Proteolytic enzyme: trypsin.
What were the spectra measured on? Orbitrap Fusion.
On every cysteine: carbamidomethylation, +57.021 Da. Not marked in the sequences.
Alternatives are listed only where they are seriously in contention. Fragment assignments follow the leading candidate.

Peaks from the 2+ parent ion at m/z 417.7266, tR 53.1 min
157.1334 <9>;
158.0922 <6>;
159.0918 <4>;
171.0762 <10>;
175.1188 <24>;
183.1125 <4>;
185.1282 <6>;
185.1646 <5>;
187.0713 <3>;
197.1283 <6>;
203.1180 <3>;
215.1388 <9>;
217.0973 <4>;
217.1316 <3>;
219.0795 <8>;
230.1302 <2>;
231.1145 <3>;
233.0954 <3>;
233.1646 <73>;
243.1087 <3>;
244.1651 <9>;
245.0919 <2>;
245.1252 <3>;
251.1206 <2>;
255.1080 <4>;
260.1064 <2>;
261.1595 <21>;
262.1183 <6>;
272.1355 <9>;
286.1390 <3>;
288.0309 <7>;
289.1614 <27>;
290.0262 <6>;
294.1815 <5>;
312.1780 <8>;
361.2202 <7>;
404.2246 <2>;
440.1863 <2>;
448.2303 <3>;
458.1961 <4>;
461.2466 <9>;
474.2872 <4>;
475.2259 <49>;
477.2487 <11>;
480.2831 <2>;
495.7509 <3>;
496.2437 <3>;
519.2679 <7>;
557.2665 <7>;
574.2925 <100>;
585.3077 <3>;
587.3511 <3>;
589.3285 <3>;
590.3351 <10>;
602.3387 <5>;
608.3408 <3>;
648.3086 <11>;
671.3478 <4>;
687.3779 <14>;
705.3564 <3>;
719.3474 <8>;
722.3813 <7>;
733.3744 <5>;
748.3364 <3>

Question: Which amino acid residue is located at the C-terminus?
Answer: Residue: arginine (R).

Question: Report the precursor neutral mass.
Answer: Computed: 833.439 Da. Method: (m/z − 1.00728) × 2.

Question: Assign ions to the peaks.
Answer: 175.1188: y1 | 289.1614: y2 | 475.2259: y4 | 574.2925: y5 | 687.3779: y6 | 261.1595: b2 | 158.0922: y1-NH3 | 272.1355: y2-NH3 | 458.1961: y4-NH3 | 557.2665: y5-NH3 | 233.1646: a2 | 187.0713: internal GE | 286.1390: internal VGE

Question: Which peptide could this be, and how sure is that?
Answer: FLVGENR - 99%

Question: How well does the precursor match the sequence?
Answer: Theoretical m/z 417.7271; mass error -1.1 ppm.

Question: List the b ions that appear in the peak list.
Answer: b2.